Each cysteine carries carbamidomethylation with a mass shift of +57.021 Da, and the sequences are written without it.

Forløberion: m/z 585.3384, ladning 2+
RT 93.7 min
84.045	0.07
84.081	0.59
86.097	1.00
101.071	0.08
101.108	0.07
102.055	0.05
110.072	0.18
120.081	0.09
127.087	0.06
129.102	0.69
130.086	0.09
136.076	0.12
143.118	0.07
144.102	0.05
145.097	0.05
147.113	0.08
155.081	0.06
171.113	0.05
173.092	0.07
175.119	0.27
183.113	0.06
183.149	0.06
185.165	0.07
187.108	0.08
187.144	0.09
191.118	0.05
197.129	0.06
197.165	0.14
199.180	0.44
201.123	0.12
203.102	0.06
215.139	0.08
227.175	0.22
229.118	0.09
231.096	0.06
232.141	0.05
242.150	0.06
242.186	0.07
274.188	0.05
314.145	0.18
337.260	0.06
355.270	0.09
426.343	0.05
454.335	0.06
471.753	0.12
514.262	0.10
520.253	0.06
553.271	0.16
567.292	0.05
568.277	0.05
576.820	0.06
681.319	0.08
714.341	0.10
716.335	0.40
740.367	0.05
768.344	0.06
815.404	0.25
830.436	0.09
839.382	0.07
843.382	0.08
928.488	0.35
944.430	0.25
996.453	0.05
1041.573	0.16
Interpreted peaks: 84.081 -> Imm-K-NH3, 86.097 -> Imm-L/I, 101.108 -> a1, 136.076 -> Imm-Y, 175.119 -> y1, 242.186 -> b2, 337.260 -> b3-H2O, 355.270 -> b3, 426.343 -> a4, 454.335 -> b4, 553.271 -> y5, 576.820 -> prec-NH3++, 716.335 -> y6, 815.404 -> y7, 928.488 -> y8, 1041.573 -> y9
Candidates, best first:
  KLLVYGSAYR [0.99]
Modifications: none; Chemical formula: C55H88N14O14; Theoretical neutral mass: 1168.6604 Da; Share of listed intensity explained: 43%; Bonds covered: 6 of 9; Order taken from the database: G6-Y9

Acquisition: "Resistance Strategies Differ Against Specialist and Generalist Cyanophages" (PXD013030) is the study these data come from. Sample details: organism: Synechococcus; treatment: cyanophage infection. The proteins underwent trypsin digestion. Which instrument and fragmentation? Q Exactive and HCD.